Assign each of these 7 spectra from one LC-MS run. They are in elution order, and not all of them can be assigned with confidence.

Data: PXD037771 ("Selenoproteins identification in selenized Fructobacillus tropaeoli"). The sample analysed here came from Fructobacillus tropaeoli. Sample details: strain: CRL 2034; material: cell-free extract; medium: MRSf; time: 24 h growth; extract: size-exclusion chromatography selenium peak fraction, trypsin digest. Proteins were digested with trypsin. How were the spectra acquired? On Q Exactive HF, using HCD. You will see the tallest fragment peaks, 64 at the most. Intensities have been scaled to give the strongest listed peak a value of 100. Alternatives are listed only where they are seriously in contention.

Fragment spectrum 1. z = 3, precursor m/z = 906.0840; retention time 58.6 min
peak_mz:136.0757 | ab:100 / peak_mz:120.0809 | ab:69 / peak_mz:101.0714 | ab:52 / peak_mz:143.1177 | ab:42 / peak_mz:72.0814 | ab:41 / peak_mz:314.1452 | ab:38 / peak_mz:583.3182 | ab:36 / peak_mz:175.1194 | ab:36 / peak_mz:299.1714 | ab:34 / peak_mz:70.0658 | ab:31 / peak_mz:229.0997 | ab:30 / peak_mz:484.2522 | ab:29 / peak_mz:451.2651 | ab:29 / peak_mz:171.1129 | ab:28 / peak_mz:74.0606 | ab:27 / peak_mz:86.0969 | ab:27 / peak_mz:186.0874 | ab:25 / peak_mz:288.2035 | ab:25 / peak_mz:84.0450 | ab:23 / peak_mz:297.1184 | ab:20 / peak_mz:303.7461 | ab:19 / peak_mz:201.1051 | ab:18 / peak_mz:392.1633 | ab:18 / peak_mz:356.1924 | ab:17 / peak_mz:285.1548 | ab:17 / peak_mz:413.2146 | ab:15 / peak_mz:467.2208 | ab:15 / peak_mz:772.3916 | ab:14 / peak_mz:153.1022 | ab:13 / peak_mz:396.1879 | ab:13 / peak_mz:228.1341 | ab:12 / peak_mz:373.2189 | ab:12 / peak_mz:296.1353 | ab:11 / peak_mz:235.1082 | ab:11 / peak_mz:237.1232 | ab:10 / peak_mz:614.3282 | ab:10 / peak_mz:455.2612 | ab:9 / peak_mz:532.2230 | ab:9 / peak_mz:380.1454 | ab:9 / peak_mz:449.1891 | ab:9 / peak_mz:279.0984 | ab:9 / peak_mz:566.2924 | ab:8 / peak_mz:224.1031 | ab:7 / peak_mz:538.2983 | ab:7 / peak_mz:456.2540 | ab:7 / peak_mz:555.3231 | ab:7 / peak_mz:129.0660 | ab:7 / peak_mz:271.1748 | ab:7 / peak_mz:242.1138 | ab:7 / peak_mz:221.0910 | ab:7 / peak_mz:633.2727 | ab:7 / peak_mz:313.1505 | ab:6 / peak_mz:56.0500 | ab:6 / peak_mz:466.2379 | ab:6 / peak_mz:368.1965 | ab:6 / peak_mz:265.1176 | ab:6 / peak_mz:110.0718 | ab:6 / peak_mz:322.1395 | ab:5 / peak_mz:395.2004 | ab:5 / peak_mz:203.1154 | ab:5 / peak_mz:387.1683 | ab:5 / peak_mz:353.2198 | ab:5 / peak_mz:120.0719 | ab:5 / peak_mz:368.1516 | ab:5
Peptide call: AVQGQVPMYGTTYDFGNDGTYYLR, 0.90
Bond coverage: 10 of 23
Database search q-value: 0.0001
What each peak is: 175.1194 y1, 288.2035 y2, 451.2651 y3, 614.3282 y4, 772.3916 y6, 171.1129 b2, 299.1714 b3, 356.1924 b4, 484.2522 b5, 583.3182 b6, 153.1022 b2-H2O, 466.2379 b5-H2O, 467.2208 b5-NH3, 566.2924 b6-NH3, 143.1177 a2, 271.1748 a3, 456.2540 a5, 555.3231 a6, 186.0874 int(QG), 201.1051 int(PM-CO), 221.0910 int(YG), 228.1341 int(VQ), 229.0997 int(PM), 237.1232 int(TY-CO), 265.1176 int(TY), 279.0984 int(YD), 285.1548 int(VQG), 314.1452 int(QGQ), 322.1395 int(YGT), 380.1454 int(TYD), 392.1633 int(PMY), 413.2146 int(VQGQ), 70.0658 imm P, 72.0814 imm V, 74.0606 imm T, 84.0450 imm Q-NH3, 86.0969 imm L/I, 101.0714 imm Q, 120.0809 imm F, 136.0757 imm Y

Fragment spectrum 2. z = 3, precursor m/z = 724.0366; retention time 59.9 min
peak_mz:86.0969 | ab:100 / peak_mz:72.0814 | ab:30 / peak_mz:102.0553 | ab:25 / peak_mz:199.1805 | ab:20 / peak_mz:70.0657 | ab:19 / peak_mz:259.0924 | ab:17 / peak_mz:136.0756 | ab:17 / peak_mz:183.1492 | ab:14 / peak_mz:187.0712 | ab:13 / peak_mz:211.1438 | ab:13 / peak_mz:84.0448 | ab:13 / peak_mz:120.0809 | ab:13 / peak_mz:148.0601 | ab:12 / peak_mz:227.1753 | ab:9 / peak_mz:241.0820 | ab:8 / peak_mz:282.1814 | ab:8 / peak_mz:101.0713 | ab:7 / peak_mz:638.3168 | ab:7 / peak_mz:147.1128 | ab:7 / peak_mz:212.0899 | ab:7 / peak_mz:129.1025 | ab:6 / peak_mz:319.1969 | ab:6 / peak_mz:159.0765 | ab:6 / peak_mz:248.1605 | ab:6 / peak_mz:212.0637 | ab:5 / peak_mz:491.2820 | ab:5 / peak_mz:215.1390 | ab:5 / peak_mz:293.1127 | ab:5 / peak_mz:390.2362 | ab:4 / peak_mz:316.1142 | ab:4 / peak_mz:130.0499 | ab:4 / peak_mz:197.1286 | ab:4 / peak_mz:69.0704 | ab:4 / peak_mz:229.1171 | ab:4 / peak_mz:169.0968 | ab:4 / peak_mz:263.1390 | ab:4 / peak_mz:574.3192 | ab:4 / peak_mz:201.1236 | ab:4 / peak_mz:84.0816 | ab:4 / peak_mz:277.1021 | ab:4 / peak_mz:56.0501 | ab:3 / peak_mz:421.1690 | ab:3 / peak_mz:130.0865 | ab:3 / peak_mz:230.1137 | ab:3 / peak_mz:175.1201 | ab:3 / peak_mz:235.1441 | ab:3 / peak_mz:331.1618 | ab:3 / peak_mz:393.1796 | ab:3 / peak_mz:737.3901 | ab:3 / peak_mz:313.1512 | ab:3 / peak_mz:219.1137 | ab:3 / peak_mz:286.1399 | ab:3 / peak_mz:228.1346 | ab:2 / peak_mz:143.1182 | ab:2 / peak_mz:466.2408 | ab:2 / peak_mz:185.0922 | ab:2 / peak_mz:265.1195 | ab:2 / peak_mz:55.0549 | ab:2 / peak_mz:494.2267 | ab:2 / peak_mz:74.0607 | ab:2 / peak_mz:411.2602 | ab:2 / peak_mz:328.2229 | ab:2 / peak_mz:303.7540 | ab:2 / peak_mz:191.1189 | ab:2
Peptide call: LITTQYVGEEIDAVM(ox)TAATK, 0.90
Bond coverage: 9 of 19
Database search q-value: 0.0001
What each peak is: 147.1128 y1, 74.0607 y1^2, 248.1605 y2, 319.1969 y3, 390.2362 y4, 491.2820 y5, 638.3168 y6, 737.3901 y7, 227.1753 b2, 328.2229 b3, 129.1025 y1-H2O, 130.0865 y1-NH3, 574.3192 y6-CH4SO, 411.2602 b4-H2O, 199.1805 a2, 159.0765 int(GE-CO), 187.0712 int(GE), 197.1286 int(IT-H2O), 201.1236 int(ID-CO), 215.1390 int(IT), 229.1171 int(ID), 230.1137 int(TQ), 235.1441 int(YV-CO), 241.0820 int(EE-H2O), 259.0924 int(EE), 263.1390 int(YV), 286.1399 int(VGE), 313.1512 int(TTQ-H2O), 316.1142 int(GEE), 331.1618 int(TTQ), 393.1796 int(TQY), 494.2267 int(TTQY), 72.0814 imm V, 84.0448 imm E-H2O, 84.0816 imm K-NH3, 86.0969 imm L/I, 101.0713 imm Q, 102.0553 imm E, 136.0756 imm Y

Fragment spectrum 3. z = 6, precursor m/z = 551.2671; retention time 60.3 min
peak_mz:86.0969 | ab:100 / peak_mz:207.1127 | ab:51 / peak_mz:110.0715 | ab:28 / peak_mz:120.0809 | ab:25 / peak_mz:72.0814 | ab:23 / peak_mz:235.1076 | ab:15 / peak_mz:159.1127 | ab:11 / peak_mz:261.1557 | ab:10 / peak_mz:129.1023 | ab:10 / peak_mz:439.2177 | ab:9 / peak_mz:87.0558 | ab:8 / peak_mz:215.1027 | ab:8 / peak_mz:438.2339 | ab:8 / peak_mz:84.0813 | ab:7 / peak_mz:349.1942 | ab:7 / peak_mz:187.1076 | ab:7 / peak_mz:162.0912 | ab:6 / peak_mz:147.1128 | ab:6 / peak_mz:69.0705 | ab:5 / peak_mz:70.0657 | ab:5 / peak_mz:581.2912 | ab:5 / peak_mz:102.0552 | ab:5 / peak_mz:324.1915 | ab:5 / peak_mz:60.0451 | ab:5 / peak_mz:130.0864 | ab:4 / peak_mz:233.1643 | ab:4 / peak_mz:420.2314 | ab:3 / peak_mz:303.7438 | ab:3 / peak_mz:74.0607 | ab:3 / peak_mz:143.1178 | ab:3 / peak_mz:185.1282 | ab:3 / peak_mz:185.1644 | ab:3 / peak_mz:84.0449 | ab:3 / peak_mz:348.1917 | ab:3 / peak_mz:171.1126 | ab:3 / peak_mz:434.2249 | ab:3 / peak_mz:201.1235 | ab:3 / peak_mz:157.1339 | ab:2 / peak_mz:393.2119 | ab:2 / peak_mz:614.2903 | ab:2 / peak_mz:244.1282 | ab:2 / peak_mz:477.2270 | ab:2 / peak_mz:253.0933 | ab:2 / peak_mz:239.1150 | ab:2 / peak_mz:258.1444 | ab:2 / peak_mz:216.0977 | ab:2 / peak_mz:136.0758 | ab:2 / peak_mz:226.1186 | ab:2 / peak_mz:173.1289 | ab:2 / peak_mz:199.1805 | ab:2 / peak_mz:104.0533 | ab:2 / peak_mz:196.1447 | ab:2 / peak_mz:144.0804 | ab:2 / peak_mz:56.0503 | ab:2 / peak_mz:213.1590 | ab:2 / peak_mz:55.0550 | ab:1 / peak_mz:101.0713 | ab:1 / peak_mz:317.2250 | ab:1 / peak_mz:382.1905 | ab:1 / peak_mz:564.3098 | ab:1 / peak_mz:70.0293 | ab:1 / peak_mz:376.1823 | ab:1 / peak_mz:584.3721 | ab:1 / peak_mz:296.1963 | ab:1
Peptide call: SFIGGNTHTHVENGITVHDFGAHIFHTDNK, 0.60
What each peak is: 147.1128 y1, 74.0607 y1^2, 261.1557 y2, 376.1823 y3, 477.2270 y4, 614.2903 y5, 235.1076 b2, 348.1917 b3, 129.1023 y1-H2O, 130.0864 y1-NH3, 244.1282 y2-NH3, 60.0451 a1, 207.1127 a2, 143.1178 int(IG-CO), 171.1126 int(IG), 173.1289 int(TV-CO), 201.1235 int(TV), 216.0977 int(NT), 239.1150 int(TH), 253.0933 int(HD), 72.0814 imm V, 84.0449 imm E-H2O, 84.0813 imm K-NH3, 86.0969 imm L/I, 87.0558 imm N, 102.0552 imm E, 110.0715 imm H, 120.0809 imm F

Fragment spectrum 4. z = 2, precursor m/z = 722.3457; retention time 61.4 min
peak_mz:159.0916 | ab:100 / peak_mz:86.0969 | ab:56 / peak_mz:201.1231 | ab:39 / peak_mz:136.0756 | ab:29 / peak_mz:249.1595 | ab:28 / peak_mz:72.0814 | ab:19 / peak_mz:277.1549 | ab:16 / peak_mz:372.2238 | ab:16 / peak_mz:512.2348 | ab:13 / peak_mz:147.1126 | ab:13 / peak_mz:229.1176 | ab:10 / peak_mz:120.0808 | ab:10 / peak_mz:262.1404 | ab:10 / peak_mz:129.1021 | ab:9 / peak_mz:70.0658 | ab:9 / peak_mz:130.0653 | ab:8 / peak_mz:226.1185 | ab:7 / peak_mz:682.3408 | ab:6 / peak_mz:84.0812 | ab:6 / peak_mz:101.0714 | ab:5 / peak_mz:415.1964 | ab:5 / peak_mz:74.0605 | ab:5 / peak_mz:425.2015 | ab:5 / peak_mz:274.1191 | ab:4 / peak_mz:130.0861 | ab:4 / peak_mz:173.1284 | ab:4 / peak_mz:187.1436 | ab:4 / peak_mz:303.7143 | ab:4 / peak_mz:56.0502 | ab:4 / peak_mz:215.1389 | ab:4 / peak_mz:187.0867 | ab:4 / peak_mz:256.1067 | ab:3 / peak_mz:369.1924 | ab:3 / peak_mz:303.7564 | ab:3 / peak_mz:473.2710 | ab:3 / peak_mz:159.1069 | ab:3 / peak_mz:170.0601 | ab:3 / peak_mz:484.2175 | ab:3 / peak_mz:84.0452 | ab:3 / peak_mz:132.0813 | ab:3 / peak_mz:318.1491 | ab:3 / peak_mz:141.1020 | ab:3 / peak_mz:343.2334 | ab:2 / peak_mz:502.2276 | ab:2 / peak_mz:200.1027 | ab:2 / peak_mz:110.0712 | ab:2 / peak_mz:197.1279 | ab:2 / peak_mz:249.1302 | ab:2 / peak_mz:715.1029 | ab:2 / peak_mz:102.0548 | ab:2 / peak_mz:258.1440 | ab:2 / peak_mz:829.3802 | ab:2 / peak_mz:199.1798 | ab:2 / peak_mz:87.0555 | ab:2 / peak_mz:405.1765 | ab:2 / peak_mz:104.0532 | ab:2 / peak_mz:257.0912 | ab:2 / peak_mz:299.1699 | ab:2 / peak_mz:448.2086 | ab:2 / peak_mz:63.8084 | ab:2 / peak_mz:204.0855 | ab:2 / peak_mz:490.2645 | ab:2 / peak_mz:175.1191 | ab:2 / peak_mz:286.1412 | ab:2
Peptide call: DLWSLM(ox)GISYDK, 0.99
Bond coverage: 9 of 11
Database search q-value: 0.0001
What each peak is: 147.1126 y1, 262.1404 y2, 425.2015 y3, 512.2348 y4, 682.3408 y6, 829.3802 y7, 229.1176 b2, 415.1964 b3, 502.2276 b4, 129.1021 y1-H2O, 130.0861 y1-NH3, 484.2175 b4-H2O, 201.1231 a2, 256.1067 int(WS-H2O), 258.1440 int(GIS), 274.1191 int(WS), 318.1491 int(LM(ox)G), 405.1765 int(SLM(ox)G), 84.0812 imm K-NH3, 86.0969 imm L/I, 104.0532 imm M, 136.0756 imm Y, 159.0916 imm W

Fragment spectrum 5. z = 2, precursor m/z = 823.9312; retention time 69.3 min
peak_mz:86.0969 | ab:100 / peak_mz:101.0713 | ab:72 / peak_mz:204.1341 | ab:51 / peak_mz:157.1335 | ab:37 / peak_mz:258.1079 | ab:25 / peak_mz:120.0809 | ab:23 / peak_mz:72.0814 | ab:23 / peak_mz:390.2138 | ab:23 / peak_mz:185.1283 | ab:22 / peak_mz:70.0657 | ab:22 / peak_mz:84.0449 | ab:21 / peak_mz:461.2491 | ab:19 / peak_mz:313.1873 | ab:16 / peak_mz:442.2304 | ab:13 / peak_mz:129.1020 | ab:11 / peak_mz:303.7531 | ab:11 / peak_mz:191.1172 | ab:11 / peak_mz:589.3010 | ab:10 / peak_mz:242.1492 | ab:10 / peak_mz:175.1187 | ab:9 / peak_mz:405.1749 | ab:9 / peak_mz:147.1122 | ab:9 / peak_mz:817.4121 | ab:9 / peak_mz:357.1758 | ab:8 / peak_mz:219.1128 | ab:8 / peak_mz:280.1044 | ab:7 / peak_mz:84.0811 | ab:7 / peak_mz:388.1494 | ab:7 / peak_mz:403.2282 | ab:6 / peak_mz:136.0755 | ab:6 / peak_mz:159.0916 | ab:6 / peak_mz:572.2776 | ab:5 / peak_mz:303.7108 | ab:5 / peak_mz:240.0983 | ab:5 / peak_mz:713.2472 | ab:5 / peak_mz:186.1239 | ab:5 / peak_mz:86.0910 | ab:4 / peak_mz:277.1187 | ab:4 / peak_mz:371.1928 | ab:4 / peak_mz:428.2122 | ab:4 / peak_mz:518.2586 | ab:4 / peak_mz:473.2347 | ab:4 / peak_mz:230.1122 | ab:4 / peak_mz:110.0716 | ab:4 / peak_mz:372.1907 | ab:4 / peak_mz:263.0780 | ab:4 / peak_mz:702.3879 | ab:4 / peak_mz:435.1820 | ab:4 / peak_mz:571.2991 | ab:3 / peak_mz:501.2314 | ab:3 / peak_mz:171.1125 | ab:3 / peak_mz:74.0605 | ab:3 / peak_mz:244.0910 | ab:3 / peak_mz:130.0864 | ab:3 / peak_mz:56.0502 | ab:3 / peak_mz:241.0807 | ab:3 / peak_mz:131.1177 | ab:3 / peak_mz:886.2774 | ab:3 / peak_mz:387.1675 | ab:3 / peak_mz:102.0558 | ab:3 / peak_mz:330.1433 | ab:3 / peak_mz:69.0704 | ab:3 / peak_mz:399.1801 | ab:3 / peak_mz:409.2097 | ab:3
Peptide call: ALQEFLQDIQAWGK, 0.99
Bond coverage: 10 of 13
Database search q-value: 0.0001
What each peak is: 147.1122 y1, 204.1341 y2, 390.2138 y3, 461.2491 y4, 817.4121 y7, 409.2097 y7^2, 473.2347 y8^2, 185.1283 b2, 313.1873 b3, 442.2304 b4, 589.3010 b5, 702.3879 b6, 129.1020 y1-H2O, 130.0864 y1-NH3, 186.1239 y2-H2O, 572.2776 b5-NH3, 157.1335 a2, 230.1122 int(QE-CO), 240.0983 int(QE-H2O), 242.1492 int(LQ), 244.0910 int(QD), 258.1079 int(QE), 277.1187 int(EF), 357.1758 int(LQD), 371.1928 int(LQE), 387.1675 int(QEF-H2O), 405.1749 int(QEF), 428.2122 int(DIQA), 518.2586 int(LQEF), 84.0449 imm E-H2O, 84.0811 imm K-NH3, 86.0969 imm L/I, 101.0713 imm Q, 102.0558 imm E, 120.0809 imm F, 159.0916 imm W

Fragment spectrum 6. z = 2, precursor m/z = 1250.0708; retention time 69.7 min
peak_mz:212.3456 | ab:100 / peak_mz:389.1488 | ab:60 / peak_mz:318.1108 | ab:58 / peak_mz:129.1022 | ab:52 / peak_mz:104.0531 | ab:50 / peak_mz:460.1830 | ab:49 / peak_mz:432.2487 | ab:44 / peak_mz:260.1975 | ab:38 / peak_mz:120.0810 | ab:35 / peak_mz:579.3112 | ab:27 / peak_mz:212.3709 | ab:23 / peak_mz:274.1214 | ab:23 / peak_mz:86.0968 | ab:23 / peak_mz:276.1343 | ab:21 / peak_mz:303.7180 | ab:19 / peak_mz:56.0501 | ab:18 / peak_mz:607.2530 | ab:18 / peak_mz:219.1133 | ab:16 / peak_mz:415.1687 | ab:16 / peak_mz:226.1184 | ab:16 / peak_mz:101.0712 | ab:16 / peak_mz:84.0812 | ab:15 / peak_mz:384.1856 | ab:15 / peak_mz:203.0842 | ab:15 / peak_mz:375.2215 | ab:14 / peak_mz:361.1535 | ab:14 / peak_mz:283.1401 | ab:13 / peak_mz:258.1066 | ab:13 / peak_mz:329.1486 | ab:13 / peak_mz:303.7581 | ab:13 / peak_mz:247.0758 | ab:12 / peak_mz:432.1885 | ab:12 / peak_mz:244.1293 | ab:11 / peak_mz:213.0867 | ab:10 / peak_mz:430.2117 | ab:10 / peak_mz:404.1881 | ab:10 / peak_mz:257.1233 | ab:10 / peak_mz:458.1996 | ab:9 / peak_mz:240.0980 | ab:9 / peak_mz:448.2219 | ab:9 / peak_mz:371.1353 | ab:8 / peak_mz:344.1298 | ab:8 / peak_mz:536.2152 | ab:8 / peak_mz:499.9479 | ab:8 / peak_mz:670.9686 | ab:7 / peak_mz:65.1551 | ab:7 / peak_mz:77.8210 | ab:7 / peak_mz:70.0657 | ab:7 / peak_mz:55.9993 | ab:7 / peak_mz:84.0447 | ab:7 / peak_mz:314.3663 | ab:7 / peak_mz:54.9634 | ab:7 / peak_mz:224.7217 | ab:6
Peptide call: ADMAAFQQDDEGAATLGDIFGDKL, 0.90
Bond coverage: 8 of 23
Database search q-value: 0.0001
What each peak is: 260.1975 y2, 375.2215 y3, 432.2487 y4, 579.3112 y5, 318.1108 b3, 389.1488 b4, 460.1830 b5, 607.2530 b6, 371.1353 b4-H2O, 361.1535 a4, 432.1885 a5, 203.0842 int(MA), 219.1133 int(AF), 240.0980 int(EGA-H2O), 244.1293 int(DK), 247.0758 int(DM), 257.1233 int(QQ), 258.1066 int(EGA), 274.1214 int(MAA), 276.1343 int(FQ), 84.0447 imm E-H2O, 84.0812 imm K-NH3, 86.0968 imm L/I, 101.0712 imm Q, 104.0531 imm M, 120.0810 imm F

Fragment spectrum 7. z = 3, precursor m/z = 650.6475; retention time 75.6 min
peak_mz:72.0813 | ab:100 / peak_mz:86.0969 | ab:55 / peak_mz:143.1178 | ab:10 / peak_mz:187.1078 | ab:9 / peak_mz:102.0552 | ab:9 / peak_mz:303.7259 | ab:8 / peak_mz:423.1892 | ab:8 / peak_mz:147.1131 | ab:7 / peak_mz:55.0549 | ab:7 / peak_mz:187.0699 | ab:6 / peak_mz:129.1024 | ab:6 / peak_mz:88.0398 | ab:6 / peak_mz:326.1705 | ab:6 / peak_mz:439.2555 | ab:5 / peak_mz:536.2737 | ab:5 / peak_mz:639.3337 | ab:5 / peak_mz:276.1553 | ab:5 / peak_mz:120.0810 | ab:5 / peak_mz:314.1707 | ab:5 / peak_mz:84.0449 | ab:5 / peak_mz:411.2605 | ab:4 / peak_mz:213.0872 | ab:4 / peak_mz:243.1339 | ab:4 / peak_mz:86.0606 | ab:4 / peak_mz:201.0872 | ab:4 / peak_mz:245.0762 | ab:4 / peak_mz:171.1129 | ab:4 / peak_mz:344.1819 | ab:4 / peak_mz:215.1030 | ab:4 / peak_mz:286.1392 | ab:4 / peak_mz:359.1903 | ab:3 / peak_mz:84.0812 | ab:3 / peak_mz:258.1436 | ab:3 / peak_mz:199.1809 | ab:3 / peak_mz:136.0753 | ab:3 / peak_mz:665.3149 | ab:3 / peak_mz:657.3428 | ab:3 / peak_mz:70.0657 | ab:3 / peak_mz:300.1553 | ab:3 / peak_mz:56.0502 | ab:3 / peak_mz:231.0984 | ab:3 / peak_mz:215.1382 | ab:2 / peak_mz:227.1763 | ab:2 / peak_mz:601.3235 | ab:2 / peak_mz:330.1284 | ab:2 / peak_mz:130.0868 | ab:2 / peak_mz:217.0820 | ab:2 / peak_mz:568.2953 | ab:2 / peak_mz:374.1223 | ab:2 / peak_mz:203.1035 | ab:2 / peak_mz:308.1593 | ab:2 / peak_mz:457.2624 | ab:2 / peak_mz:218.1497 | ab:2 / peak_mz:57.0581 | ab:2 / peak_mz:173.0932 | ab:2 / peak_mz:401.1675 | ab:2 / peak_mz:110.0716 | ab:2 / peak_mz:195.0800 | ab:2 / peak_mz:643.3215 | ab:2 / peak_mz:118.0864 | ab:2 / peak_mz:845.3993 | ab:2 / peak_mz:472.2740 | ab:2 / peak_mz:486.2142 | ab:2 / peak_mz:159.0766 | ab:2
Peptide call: ETLIEAVADVDEELM(ox)EK, 0.99
Bond coverage: 9 of 16
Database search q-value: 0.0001
What each peak is: 147.1131 y1, 276.1553 y2, 423.1892 y3, 536.2737 y4, 665.3149 y5, 231.0984 b2, 344.1819 b3, 457.2624 b4, 657.3428 b6, 129.1024 y1-H2O, 130.0868 y1-NH3, 258.1436 y2-H2O, 359.1903 y3-CH4SO, 472.2740 y4-CH4SO, 213.0872 b2-H2O, 326.1705 b3-H2O, 439.2555 b4-H2O, 568.2953 b5-H2O, 639.3337 b6-H2O, 102.0552 a1, 203.1035 a2, 143.1178 int(AV-CO), 159.0766 int(AD-CO), 171.1129 int(AV), 173.0932 int(EA-CO), 187.0699 int(AD), 187.1078 int(DV-CO), 199.1809 int(LI-CO), 201.0872 int(EA), 215.1030 int(DV), 215.1382 int(TL), 217.0820 int(DE-CO), 227.1763 int(LI), 243.1339 int(IE), 245.0762 int(DE), 286.1392 int(VAD), 300.1553 int(EAV), 314.1707 int(IEA), 330.1284 int(DVD), 401.1675 int(ADVD), 72.0813 imm V, 84.0449 imm E-H2O, 84.0812 imm K-NH3, 86.0969 imm L/I, 88.0398 imm D